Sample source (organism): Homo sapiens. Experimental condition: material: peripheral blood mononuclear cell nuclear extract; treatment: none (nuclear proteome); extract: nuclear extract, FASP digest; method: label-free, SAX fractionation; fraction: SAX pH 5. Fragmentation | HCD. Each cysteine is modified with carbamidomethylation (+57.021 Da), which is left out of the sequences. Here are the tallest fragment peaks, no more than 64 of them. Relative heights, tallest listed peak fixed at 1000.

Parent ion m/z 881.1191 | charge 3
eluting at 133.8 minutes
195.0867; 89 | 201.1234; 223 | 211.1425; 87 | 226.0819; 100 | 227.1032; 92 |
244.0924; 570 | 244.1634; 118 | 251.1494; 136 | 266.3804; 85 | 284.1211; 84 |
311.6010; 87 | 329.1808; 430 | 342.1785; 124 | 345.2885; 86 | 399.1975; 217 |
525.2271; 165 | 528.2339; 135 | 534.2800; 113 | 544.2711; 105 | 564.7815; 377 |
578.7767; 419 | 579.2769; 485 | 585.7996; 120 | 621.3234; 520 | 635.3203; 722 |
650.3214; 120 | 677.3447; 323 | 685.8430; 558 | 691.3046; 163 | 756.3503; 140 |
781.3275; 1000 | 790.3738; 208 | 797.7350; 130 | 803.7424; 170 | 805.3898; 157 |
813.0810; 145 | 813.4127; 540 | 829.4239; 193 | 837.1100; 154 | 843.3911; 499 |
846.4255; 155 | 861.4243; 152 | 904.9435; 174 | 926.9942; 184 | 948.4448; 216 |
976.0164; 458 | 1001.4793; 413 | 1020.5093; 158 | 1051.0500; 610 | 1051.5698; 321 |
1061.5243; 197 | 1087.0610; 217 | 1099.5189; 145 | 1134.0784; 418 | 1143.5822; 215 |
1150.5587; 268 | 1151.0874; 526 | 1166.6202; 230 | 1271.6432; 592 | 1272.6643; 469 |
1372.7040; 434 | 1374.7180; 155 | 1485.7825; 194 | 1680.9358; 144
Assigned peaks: 195.0867 (GH internal); 201.1234 (LS internal); 211.1425 (PL internal); 226.0819 (b(3)-H2O); 244.0924 (b(3)); 251.1494 (HI internal); 284.1211 (APD internal); 342.1785 (y(3)); 399.1975 (y(4)); 525.2271 (b(6)-NH3); 528.2339 (y(5)); 578.7767 (b(11)²⁺); 579.2769 (b(11)²⁺ 13C); 635.3203 (b(12)²⁺); 685.8430 (b(13)²⁺); 691.3046 (y(6)); 790.3738 (y(7)); 843.3911 (y(8)-H2O); 861.4243 (y(8)); 948.4448 (y(9)); 976.0164 (b(19)²⁺); 1001.4793 (b(10)-H2O); 1061.5243 (y(10)); 1134.0784 (y(21)-H2O²⁺); 1271.6432 (y(12)); 1372.7040 (y(13)); 1485.7825 (y(14))
ID: GADINAPDKHHITPLLSAVYEGHVS (confidence 0.99)
PTMs: none
Elemental formula: C117H181N33O37
Intensity explained: 47%
Bond coverage: 12 of 24
Source protein: Myotrophin (MTPN, P58546)
Organism: Homo sapiens
Observed mass: 2640.335 Da